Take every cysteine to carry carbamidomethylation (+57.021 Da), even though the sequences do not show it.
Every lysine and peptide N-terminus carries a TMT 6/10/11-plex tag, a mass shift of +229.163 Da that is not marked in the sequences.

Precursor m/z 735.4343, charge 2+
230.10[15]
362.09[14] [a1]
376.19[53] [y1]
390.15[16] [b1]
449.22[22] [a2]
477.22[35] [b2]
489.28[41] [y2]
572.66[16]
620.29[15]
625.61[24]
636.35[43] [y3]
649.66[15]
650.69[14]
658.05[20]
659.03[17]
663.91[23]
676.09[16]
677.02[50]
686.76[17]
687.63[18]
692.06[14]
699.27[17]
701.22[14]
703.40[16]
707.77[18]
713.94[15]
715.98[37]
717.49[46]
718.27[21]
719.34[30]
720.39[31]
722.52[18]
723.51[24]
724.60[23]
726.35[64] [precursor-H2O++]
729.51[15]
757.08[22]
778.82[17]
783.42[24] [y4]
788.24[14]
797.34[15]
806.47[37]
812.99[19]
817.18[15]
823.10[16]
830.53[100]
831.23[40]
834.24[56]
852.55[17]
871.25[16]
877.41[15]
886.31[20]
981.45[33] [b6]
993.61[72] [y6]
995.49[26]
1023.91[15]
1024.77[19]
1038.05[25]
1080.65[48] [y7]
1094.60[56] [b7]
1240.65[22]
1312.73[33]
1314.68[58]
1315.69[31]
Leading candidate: CSPLFFLK, 99%
Mods: only the fixed ones
Molecular formula: C65[13C]8H114N12[15N]2O15S
Monoisotopic mass: 1468.8518 Da
Precursor error: +1.5 ppm
Explained intensity: 29%
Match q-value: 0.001
Organism: Homo sapiens
Neutral mass: 1468.854 Da
Residues whose order the peaks leave open: P3-L4

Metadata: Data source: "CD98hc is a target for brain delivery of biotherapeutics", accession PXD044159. The specimen is from Homo sapiens. The proteins were cleaved with trypsin. Acquisition details: instrument Orbitrap Fusion, fragmentation CID. Fragment m/z values are accurate only to about 0.5.